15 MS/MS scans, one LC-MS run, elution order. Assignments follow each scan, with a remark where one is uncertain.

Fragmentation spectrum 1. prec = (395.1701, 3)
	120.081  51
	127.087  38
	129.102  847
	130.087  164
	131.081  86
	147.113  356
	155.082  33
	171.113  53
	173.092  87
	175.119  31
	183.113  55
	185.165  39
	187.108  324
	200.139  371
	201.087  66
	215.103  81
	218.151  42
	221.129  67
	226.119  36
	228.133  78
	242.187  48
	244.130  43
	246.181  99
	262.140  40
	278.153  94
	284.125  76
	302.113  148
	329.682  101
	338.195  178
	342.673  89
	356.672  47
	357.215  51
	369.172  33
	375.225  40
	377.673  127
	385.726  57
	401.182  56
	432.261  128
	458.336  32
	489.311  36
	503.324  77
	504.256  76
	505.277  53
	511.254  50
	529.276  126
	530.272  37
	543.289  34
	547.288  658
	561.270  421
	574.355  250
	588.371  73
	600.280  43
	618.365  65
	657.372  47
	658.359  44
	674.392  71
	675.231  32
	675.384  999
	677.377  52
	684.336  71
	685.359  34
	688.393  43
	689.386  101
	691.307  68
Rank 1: SAC[+71.0371]NHYFDR (probable)
Peaks accounted for:
- a2, 131.081
- Imm-F, 120.081
- y4, 600.280
- y5 2+, 369.172
- y1, 175.119

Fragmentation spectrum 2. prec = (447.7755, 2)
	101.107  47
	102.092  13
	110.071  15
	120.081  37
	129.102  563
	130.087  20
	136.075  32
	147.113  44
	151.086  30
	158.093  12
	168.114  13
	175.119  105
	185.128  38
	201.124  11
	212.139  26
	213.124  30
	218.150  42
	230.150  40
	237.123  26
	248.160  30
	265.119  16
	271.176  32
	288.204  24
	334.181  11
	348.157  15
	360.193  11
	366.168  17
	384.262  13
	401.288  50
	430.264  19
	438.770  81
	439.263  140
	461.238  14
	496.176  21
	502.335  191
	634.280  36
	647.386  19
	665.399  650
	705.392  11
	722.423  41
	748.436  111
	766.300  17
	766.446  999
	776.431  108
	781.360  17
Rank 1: KTYTILR (confident)
Peaks accounted for:
- y6, 766.446
- y5, 665.399
- y4, 502.335
- precursor-NH3 2+, 439.263
- y6-H2O, 748.436
- y1, 175.119
- precursor-H2O 2+, 438.770
- y3, 401.288
- a1, 101.107
- b2, 230.150
- y2-NH3, 271.176
- Imm-Y, 136.075
- b2-NH3, 213.124
- b2-H2O, 212.139
- TY-CO internal, 237.123
- y2, 288.204
- y5-H2O, 647.386
- TYT internal, 366.168
- TY internal, 265.119
- TYT-H2O internal, 348.157
- y3-NH3, 384.262
- y1-NH3, 158.093

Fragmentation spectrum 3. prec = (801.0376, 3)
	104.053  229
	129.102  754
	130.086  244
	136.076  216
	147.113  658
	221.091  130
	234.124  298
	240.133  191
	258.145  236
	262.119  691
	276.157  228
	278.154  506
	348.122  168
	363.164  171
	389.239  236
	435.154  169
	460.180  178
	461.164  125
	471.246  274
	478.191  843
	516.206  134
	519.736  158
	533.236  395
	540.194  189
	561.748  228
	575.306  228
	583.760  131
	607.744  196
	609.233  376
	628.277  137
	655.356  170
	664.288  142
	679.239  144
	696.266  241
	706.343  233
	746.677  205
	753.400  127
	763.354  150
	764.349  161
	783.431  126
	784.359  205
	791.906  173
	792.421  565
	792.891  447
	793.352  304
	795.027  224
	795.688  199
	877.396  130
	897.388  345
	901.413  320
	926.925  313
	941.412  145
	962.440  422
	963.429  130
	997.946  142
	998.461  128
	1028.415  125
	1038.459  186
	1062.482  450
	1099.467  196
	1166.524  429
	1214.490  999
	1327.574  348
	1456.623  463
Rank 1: YGEKADVC[+71.0371]NAIGAHHDEIEMK (probable)
Peaks accounted for:
- y1-H2O, 129.102
- y1, 147.113
- y2, 278.154
- b19 2+, 1062.482
- y10, 1166.524
- y17 2+, 962.440
- y7, 901.413
- y16 2+, 926.925
- y1-NH3, 130.086
- Imm-M, 104.053
- b10 2+, 561.748
- precursor-H2O 3+, 795.027
- Imm-Y, 136.076
- y20 3+, 746.677
- y8, 1038.459
- y6, 764.349
- y8 2+, 519.736
- b7, 763.354
- b17 2+, 941.412
- b6, 664.288
- b18 2+, 997.946
- y10 2+, 583.760
- b2, 221.091
Apparently also in the isolation window: YRYANNDMADLEK [z=2] - y2 276.157, y3 389.239, y5 575.306, y6 706.343, b7 897.388, b9 1099.467, b10 1214.490, b11 1327.574, b12 1456.623

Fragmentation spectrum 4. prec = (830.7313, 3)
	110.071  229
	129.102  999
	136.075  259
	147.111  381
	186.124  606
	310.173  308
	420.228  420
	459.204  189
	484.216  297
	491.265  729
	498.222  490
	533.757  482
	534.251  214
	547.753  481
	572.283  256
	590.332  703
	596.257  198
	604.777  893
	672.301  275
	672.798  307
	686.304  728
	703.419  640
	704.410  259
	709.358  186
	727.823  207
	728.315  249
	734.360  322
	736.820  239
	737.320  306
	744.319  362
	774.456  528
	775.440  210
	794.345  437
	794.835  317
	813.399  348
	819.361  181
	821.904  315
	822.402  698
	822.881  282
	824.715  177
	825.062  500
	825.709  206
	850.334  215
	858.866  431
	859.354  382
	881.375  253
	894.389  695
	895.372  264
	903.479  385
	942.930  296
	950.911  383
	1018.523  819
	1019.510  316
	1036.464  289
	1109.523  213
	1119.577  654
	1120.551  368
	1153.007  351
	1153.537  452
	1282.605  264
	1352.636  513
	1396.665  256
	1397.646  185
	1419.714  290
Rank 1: GKYEEHHNVNYTDEALVAC[+71.0371]VK (probable)
Peaks accounted for:
- y1-H2O, 129.102
- b10 2+, 604.777
- y9, 1018.523
- y4, 491.265
- b11 2+, 686.304
- y5, 590.332
- b15 2+, 894.389
- y10, 1119.577
- y6, 703.419
- b2, 186.124
- y7, 774.456
- precursor-NH3 3+, 825.062
- b8 2+, 498.222
- b9 2+, 547.753
- b13 2+, 794.345
- b14 2+, 858.866
- y3, 420.228
- y8, 903.479
- b16 2+, 950.911
- y1, 147.111
- b6, 744.319
- b12 2+ M+1, 737.320
- Imm-Y, 136.075
- y12, 1396.665
- b7, 881.375
- b12-NH3 2+, 728.315
- b12 2+, 736.820
- Imm-H, 110.071
- b12-H2O 2+, 727.823
- b10-NH3 2+, 596.257
- precursor-H2O 3+, 824.715

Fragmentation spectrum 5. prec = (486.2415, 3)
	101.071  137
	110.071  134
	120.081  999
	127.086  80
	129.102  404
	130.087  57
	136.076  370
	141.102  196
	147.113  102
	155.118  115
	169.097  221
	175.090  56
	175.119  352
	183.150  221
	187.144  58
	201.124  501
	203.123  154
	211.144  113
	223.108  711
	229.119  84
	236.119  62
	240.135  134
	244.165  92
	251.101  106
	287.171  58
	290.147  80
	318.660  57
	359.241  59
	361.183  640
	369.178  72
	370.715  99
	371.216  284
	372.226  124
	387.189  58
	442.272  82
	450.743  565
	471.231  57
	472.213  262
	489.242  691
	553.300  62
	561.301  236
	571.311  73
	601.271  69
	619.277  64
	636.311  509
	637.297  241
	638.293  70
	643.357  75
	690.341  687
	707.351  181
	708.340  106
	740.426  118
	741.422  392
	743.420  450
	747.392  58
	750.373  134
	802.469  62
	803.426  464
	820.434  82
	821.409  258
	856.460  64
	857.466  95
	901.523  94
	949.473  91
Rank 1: SYEKELAFQADR (confident)
Peaks accounted for:
- Imm-F, 120.081
- a2, 223.108
- y4, 489.242
- y3, 361.183
- y5, 636.311
- Imm-Y, 136.076
- y1, 175.119
- y4-NH3, 472.213
- b7, 821.409
- y6, 707.351
- Imm-Q, 101.071
- b6, 750.373
- b2, 251.101
- y8, 949.473
- y7, 820.434
- y2, 290.147
- EKE-H2O internal, 369.178
- b5-H2O, 619.277
- y4-H2O 2+, 236.119
- EKE internal, 387.189
- y5 2+, 318.660
- y4-H2O, 471.231

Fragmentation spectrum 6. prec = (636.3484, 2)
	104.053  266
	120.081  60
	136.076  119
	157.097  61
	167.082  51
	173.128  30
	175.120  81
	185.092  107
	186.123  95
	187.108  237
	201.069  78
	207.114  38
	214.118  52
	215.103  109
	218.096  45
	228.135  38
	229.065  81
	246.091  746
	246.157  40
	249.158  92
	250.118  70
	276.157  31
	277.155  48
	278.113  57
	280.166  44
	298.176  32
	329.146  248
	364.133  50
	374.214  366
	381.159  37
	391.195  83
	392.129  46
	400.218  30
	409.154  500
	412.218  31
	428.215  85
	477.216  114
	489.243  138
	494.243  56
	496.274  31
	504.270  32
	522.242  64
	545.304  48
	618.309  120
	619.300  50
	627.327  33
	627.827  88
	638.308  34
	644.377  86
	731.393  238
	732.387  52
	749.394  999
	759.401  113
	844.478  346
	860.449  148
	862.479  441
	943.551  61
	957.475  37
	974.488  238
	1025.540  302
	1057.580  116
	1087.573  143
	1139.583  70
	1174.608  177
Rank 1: DVNVLLNLDEK (confident)
Peaks accounted for:
- y7, 844.478
- b3, 329.146
- y6, 731.393
- a2, 187.108
- y5, 618.309
- y9, 1057.580
- b2, 215.103
- precursor-NH3 2+, 627.827
- b4, 428.215
- y8, 943.551
- y4, 504.270
- y2, 276.157
- a4, 400.218
Apparently also in the isolation window: MNYILFDGAAR [z=2] - y1 175.120, b2 246.091, y2 246.157, y4 374.214, b3 409.154, y5 489.243, b4 522.242, y7 749.394, y8 862.479, y9 1025.540, y10 1139.583

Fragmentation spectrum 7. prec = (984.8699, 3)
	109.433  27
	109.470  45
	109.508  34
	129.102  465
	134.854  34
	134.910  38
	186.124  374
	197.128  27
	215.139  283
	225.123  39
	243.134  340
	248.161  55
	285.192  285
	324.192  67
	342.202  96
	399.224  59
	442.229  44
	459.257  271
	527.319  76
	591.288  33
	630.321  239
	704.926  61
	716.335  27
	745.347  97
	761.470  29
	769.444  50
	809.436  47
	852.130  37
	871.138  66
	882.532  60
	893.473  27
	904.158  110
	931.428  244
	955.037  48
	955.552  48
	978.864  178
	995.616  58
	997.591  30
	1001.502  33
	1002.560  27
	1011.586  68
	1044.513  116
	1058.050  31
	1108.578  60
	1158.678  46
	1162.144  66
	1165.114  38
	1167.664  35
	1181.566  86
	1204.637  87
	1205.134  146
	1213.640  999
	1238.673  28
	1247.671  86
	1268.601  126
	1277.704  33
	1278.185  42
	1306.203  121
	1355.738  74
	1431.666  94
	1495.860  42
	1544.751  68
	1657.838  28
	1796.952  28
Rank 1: EIVGKPLTLSEKILYSHLWDGNPNTK (confident)
Peaks accounted for:
- y21 2+, 1213.640
- y1-H2O, 129.102
- GK internal, 186.124
- b2, 243.134
- VGK internal, 285.192
- a2, 215.139
- y4, 459.257
- y8, 931.428
- y6, 630.321
- precursor-H2O 3+, 978.864
- y21-NH3 2+, 1205.134
- y11, 1268.601
- y23 2+, 1306.203
- y9, 1044.513
- y24 3+, 904.158
- y7, 745.347
- b3, 342.202
- y12, 1431.666
- y21-H2O 2+, 1204.637
- y10, 1181.566
- b22 2+, 1247.671
- b5, 527.319
- y24 2+, 1355.738
- b18 2+, 1011.586
- y13, 1544.751
- b3-H2O, 324.192
- y23 3+, 871.138
- b20 2+, 1162.144
- b13 2+, 704.926
- y19 2+, 1108.578
- b4, 399.224
- y2, 248.161
- b17 2+, 955.037
- y4-NH3, 442.229
- b2-H2O, 225.123
- y20 2+, 1165.114
- b11, 1167.664
- y10 2+, 591.288
- y17 2+, 1001.502
- y18 2+, 1058.050
- b14 2+, 761.470
- y14, 1657.838
- b22-H2O 2+, 1238.673
- y12 2+, 716.335
- y15 2+, 893.473

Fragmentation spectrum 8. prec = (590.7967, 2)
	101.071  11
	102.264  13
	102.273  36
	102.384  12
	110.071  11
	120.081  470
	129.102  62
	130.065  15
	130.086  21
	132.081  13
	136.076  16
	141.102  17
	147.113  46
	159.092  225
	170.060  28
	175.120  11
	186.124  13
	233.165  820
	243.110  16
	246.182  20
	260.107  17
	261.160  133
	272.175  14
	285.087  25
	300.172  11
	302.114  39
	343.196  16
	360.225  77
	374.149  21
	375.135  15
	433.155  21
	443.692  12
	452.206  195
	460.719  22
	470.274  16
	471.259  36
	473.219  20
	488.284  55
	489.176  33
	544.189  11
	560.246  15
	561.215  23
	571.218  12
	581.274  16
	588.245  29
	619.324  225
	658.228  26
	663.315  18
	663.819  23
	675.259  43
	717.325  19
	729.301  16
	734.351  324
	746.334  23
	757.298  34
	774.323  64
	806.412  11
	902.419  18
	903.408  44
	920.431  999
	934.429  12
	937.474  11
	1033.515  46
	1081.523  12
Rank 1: FIWDMQNVK (confident)
Peaks accounted for:
- y7, 920.431
- a2, 233.165
- Imm-F, 120.081
- y6, 734.351
- Imm-W, 159.092
- y5, 619.324
- y7-NH3 2+, 452.206
- b2, 261.160
- y3, 360.225
- y1-H2O, 129.102
- y4, 488.284
- y1, 147.113
- y8, 1033.515
- y7-NH3, 903.408
- WD internal, 302.114
- y4-NH3, 471.259
- DMQN internal, 489.176
- WDMQ internal, 561.215
- y7 2+, 460.719
- MQN internal, 374.149
- WDM internal, 433.155
- y1-NH3, 130.086
- MQNV internal, 473.219
- y2, 246.182
- y6-NH3, 717.325
- y7-H2O, 902.419
- MQ internal, 260.107
- y3-NH3, 343.196
- QN internal, 243.110
- y4-H2O, 470.274
- DMQ internal, 375.135
- IW-CO internal, 272.175
- Imm-Q, 101.071
- IW internal, 300.172

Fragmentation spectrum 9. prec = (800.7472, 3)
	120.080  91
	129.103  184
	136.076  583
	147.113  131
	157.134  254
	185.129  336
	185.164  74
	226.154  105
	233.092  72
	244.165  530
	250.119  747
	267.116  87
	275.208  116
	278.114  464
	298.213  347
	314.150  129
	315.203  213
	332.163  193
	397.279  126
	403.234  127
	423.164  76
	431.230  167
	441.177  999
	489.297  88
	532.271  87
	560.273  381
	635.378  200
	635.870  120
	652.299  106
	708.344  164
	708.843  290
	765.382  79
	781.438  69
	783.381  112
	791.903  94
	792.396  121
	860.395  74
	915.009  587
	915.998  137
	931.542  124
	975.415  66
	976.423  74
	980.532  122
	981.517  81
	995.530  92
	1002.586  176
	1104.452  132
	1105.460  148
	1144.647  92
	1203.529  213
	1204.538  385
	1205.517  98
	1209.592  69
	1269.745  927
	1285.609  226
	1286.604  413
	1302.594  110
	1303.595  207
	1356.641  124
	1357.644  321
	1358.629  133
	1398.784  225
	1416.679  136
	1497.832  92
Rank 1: NYYMPSFVEPGLATELVVDKK (confident)
Peaks accounted for:
- b3, 441.177
- y12, 1269.745
- a2, 250.119
- y17 2+, 915.009
- Imm-Y, 136.076
- b2, 278.114
- PSFVE internal, 560.273
- LA internal, 185.129
- LA-CO internal, 157.134
- y13, 1398.784
- y12 2+, 635.378
- PSF internal, 332.163
- y1-H2O, 129.103
- y9, 1002.586
- PSFV internal, 431.230
- y1, 147.113
- PSF-H2O internal, 314.150
- y8, 931.542
- y18 2+, 980.532
- y2, 275.208
- Imm-F, 120.080
- y4, 489.297
- b3-H2O, 423.164

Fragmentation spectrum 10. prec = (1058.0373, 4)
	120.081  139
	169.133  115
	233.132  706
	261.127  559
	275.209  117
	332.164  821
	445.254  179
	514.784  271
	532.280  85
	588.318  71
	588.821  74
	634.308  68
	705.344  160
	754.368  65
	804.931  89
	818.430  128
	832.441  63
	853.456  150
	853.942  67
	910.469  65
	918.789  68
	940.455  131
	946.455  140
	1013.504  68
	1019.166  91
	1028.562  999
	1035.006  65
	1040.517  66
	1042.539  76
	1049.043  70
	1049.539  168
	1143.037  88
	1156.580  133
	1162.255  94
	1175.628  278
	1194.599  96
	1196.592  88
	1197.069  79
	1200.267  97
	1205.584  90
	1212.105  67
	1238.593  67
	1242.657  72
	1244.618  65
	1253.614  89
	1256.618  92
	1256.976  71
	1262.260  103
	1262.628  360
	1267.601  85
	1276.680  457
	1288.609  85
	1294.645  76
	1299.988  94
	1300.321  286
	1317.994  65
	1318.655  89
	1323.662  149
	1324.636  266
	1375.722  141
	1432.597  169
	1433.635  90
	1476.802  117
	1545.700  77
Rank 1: M[Oxidation]IALSVDGAASHNEWIKDINEVQNTTVTFPIIADEDKK (probable)
Peaks accounted for:
- y9, 1028.562
- b3, 332.164
- a2, 233.132
- b2, 261.127
- y11, 1276.680
- y35 3+ M+1, 1300.321
- y10, 1175.628
- y9 2+, 514.784
- b4, 445.254
- y6, 705.344
- y36 3+, 1323.662
- y12, 1375.722
- Imm-F, 120.081
- y7, 818.430
- y13, 1476.802
- y2, 275.209
- y32 3+, 1200.267
- y35 3+, 1299.988
- b22 2+, 1205.584
- b22-H2O 2+, 1196.592
- b5, 532.280
- b22-NH3 2+, 1197.069
- y10 2+ M+1, 588.821
- y10 2+, 588.318
- y5, 634.308
- y16 2+, 910.469

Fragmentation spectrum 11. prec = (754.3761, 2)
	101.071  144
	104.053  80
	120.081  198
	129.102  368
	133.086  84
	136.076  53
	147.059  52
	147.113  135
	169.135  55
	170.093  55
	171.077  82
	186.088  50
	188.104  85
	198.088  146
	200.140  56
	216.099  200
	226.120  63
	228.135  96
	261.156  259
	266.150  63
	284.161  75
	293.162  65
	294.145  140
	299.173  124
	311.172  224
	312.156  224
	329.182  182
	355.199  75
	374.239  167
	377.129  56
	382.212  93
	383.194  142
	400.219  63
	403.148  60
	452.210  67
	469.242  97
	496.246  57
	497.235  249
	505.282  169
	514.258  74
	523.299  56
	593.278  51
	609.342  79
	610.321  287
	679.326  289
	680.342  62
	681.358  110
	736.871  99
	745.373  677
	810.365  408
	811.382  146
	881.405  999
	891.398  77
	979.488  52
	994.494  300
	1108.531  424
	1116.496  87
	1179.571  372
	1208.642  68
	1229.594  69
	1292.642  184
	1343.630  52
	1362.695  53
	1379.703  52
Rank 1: QSLANIAMC[+71.0371]MLNK (probable)
Peaks accounted for:
- y7, 881.405
- precursor-H2O 2+, 745.373
- y9, 1108.531
- y6, 810.365
- y10, 1179.571
- y1-H2O, 129.102
- y8, 994.494
- y5, 679.326
- b6-NH3, 610.321
- y2, 261.156
- b5-NH3, 497.235
- b3-H2O, 311.172
- b3-NH3, 312.156
- b2, 216.099
- y11, 1292.642
- b3, 329.182
- y4, 505.282
- y3, 374.239
- b2-H2O, 198.088
- a1, 101.071
- b4-NH3, 383.194
- y1, 147.113
- LAN internal, 299.173
- b7-NH3, 681.358
- NI internal, 228.135
- b4-H2O, 382.212
- b10-H2O, 1116.496
- a2, 188.104
- Imm-M, 104.053
- b6-H2O, 609.342
- b5, 514.258
- b11-H2O, 1229.594
- b4, 400.219
- b5-H2O, 496.246
- NI-CO internal, 200.140
- AMC[+71.0371] internal, 377.129
- y12, 1379.703
- b12-H2O, 1343.630
- AN internal, 186.088

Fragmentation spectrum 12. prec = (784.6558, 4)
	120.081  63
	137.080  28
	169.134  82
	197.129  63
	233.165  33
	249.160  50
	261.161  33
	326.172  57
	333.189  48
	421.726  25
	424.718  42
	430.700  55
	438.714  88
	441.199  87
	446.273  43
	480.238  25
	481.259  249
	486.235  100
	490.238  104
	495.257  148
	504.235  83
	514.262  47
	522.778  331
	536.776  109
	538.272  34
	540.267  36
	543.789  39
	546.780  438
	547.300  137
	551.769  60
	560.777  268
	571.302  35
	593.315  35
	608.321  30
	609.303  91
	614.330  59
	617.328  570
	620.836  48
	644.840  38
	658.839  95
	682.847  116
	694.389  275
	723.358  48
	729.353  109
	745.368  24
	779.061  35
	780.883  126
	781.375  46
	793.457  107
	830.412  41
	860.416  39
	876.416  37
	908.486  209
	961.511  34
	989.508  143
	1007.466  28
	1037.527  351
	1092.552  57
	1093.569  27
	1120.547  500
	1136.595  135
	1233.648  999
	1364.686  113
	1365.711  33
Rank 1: LYEMFLGPLEQSKPWNTAGITGTHGFLK (possible)
Peaks accounted for:
- y13 2+, 658.839
- Imm-F, 120.081
- a2, 249.160
- y4-H2O, 446.273
- y12-NH3 2+, 593.315
- y25 2+, 1365.711
- y8-H2O 2+, 421.726

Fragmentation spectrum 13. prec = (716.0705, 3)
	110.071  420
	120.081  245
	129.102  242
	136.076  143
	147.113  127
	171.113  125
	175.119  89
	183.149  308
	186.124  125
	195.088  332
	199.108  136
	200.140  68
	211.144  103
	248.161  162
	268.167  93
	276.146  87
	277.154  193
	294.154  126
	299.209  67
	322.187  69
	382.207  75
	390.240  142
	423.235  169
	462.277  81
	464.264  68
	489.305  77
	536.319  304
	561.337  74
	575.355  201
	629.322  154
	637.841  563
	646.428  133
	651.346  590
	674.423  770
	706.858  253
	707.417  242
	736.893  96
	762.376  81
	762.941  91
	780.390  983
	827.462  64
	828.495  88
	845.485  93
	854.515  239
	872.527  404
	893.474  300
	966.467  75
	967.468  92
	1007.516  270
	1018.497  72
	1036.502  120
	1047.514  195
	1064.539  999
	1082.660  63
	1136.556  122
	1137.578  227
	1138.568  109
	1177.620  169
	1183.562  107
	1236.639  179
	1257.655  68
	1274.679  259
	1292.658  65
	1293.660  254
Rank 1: GKLYLVPTPIGNLEDITFR (confident)
Peaks accounted for:
- y9, 1064.539
- y6, 780.390
- b6, 674.423
- y5, 651.346
- y11 2+, 637.841
- b8, 872.527
- PI-CO internal, 183.149
- y4, 536.319
- y7, 893.474
- y8, 1007.516
- y11, 1274.679
- Imm-F, 120.081
- b8-H2O, 854.515
- b5, 575.355
- y9-NH3, 1047.514
- LY internal, 277.154
- y3, 423.235
- y10, 1177.620
- y11-NH3 2+, 629.322
- Imm-Y, 136.076
- LYL internal, 390.240
- PT internal, 199.108
- a6, 646.428
- b2, 186.124
- IG internal, 171.113
- PI internal, 211.144
- y13 2+, 736.893
- PIG internal, 268.167
- y1, 175.119
- y6-H2O, 762.376
- LYLV internal, 489.305
- PIGN internal, 382.207
- b11-H2O 2+, 561.337
- y2, 322.187
- y11-NH3, 1257.655
- b3, 299.209
- b10, 1082.660

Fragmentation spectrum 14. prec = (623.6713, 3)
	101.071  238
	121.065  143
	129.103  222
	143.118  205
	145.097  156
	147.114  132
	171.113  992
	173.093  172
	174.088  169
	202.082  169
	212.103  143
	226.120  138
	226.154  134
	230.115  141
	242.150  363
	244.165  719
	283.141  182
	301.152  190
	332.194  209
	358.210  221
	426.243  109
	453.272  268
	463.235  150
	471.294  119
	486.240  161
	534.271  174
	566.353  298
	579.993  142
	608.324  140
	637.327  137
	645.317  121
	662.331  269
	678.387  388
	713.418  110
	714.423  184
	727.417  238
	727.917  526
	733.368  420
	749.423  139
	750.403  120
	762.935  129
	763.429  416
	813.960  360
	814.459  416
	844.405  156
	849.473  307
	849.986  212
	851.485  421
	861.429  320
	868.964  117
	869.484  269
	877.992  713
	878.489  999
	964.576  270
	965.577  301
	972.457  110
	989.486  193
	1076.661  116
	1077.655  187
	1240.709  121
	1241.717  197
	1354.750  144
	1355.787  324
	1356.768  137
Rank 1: NSPLLEIIQQAQAMGQK (confident)
Peaks accounted for:
- y7, 733.368
- y8, 861.429
- PLLEI internal, 566.353
- y6, 662.331
- PLLE internal, 453.272
- Imm-Q, 101.071
- y1-H2O, 129.103
- y3, 332.194
- y9, 989.486
- y5, 534.271
- a2, 174.088
- b2, 202.082
- y8-NH3, 844.405
- y4, 463.235
- y11 2+, 608.324
- b7-H2O, 749.423
- b6-NH3, 637.327
- y1, 147.114
- b7-NH3, 750.403
- y16-H2O 2+, 868.964
- y9-NH3, 972.457

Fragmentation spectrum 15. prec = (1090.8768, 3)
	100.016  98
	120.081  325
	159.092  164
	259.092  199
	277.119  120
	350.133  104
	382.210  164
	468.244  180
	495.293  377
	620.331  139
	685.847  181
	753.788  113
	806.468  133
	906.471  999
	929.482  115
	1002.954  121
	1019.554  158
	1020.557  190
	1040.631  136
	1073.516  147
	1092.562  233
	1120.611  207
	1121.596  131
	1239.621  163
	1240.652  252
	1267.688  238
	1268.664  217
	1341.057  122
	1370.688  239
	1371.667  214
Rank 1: IPANVPINDTGFMFEEEVFTLPNNIGYTK (probable)
Peaks accounted for:
- y8, 906.471
- b5, 495.293
- Imm-F, 120.081
- b13, 1370.688
- y11, 1267.688
- b11, 1092.562
- y10, 1120.611
- EE internal, 259.092
- y9 M+1, 1020.557
- y4, 468.244
- PANV internal, 382.210
- b12, 1239.621
- y9, 1019.554
- FE internal, 277.119

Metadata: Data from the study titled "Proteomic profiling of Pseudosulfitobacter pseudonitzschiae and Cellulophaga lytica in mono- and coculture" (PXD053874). Species in the dataset: Cellulophaga lytica and Pseudosulfitobacter pseudonitzschiae. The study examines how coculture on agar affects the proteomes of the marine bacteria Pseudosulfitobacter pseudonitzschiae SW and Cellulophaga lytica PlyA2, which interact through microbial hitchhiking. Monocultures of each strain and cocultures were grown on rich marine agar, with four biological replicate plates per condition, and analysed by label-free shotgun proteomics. Recorded for this sample: material: cells from agar colonies; medium: RMAR agar (1.2% agar). Peptides were produced with trypsin as the protease. Instrument: Orbitrap Exploris 480 (fragmentation by HCD).